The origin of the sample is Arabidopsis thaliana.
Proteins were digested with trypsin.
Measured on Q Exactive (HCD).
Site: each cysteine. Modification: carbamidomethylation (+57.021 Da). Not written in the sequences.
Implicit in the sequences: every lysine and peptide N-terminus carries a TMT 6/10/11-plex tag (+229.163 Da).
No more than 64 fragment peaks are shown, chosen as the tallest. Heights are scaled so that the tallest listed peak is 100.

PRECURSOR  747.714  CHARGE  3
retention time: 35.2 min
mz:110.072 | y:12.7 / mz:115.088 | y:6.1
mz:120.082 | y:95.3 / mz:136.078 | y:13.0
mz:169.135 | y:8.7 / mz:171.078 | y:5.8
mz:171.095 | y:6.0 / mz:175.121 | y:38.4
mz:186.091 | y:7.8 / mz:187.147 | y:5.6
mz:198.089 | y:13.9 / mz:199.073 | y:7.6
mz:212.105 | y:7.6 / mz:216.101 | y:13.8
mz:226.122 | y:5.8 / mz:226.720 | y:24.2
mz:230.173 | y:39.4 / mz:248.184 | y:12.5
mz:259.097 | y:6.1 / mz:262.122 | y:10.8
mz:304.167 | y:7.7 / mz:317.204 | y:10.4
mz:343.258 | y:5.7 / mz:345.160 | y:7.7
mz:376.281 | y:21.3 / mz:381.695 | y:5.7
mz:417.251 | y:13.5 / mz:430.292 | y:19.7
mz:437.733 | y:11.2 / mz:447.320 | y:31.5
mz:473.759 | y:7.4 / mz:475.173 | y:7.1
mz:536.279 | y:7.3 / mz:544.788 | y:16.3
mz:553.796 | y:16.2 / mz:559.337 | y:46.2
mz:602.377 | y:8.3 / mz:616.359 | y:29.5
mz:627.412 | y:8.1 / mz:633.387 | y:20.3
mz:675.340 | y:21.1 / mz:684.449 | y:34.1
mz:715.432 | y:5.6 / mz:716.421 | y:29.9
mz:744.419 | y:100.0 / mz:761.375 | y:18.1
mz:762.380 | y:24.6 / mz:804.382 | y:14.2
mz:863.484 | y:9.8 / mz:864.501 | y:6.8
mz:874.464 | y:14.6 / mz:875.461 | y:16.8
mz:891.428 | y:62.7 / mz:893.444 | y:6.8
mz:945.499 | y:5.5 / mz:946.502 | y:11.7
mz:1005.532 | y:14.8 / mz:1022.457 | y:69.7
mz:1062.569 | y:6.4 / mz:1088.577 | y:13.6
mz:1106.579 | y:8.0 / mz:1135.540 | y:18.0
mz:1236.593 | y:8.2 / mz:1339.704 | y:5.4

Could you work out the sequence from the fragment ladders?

The precursor sits at m/z 747.714 with charge 3+, so the neutral mass is 2240.120 Da.

y series, reading in from the C-terminus, initial value water plus a proton (19.018):
y1 175.121: +156.103 = R
y2 304.167: +129.046 = E
y3 417.251: +113.084 = L/I
y5 675.340: +258.089 = maybe E + E
y6 804.382: +129.042 = E
y8 1022.457: +218.075 = a gap that fits A + M(+15.99), or M + S (order open)
y9 1135.540: +113.083 = L/I
y10 1236.593: +101.053 = T
What remains between the final y ion and the whole peptide (MH+)? 1004.53 = unidentified residues

b ladder (N-terminus first), start = proton (1.007):
b1 317.204: +316.197 = S with the terminal +229.16
b2 430.292: +113.088 = L/I
b3 559.337: +129.045 = E
b4 616.359: +57.022 = G
b5 744.419: +128.060 = Q
b7 1005.532: +261.113 = a gap that fits F + N (order open)
b8 1106.579: +101.047 = T

Reading, N- to C-terminus: SLEGQ<gap 261.113>TL<gap 218.075>E<gap 258.089>LER (unresolved stretches are given as masses). Any L could be I.

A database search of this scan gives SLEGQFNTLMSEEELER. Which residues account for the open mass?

261.113 = FN (calculated 261.111)
218.075 = MS (calculated 218.073)
258.089 = EE (calculated 258.085)
Whole peptide: calculated 2240.083 Da, measured 2240.120.

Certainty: firm
Labelled peaks: 120.082 -> Imm-F | 175.121 -> y1 | 186.091 -> internal-GQ | 198.089 -> internal-NT-H2O | 216.101 -> internal-NT | 230.173 -> tag ion | 259.097 -> internal-EE | 262.122 -> internal-FN | 304.167 -> y2 | 317.204 -> b1 | 417.251 -> y3 | 430.292 -> b2 | 475.173 -> internal-SEEE | 559.337 -> b3 | 616.359 -> b4 | 675.340 -> y5 | 716.421 -> a5 | 744.419 -> b5 | 804.382 -> y6 | 874.464 -> b6-NH3 | 1005.532 -> b7 | 1022.457 -> y8 | 1088.577 -> b8-H2O | 1106.579 -> b8 | 1135.540 -> y9 | 1236.593 -> y10